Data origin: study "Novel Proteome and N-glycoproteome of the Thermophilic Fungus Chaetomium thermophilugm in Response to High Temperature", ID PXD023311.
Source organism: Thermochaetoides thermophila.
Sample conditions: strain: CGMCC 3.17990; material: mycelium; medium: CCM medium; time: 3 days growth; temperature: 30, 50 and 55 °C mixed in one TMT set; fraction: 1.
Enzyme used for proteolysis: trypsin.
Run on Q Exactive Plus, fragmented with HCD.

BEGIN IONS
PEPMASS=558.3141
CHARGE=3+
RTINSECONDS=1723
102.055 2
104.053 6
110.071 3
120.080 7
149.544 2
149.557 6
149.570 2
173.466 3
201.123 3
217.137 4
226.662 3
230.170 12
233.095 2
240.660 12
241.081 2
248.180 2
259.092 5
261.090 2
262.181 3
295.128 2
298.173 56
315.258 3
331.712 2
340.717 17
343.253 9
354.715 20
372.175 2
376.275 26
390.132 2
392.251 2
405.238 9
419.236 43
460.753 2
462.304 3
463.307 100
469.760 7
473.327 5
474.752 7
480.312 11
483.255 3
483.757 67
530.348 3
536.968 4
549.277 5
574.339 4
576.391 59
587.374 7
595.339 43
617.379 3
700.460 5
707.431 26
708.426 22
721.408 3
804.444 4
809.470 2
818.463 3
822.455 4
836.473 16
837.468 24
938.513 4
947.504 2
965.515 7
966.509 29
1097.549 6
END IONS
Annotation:
- imm(E), 102.055
- imm(M), 104.053
- imm(H), 110.071
- internal-LS, 201.123
- whole tag, 230.170
- internal-EM-CO, 233.095
- b2^2, 240.660
- internal-EE-H2O, 241.081
- internal-EE, 259.092
- internal-EM, 261.090
- b3^2, 298.173
- a1, 315.258
- b1, 343.253
- b4^2, 354.715
- internal-LEE, 372.175
- y1, 376.275
- internal-EEM, 390.132
- b5^2, 419.236
- b2-H2O, 462.304
- y2, 463.307
- b6-H2O^2, 474.752
- b2, 480.312
- b6^2, 483.757
- b7^2, 549.277
- y3, 576.391
- b3, 595.339
- y4, 707.431
- b4, 708.426
- a5, 809.470
- y5-H2O, 818.463
- y5, 836.473
- b5, 837.468
- a6, 938.513
- y6-H2O, 947.504
- y6, 965.515
- b6, 966.509
- b7, 1097.549
Possible identities: {"(tmt)-IHDLEEMLSK(tmt)": "confident"}
PTMs: a TMT 6/10/11-plex tag on the N-terminus and a TMT 6/10/11-plex tag on K10
Elemental formula: C68[13C]8H127N15[15N]2O22S
Backbone bonds with an ion: 9 of 9
Protein match: FHA domain-containing protein (CTHT_0004180, G0RZU1)
Location: 525-534
Taxon: Chaetomium thermophilum
Stretches of unproven order: none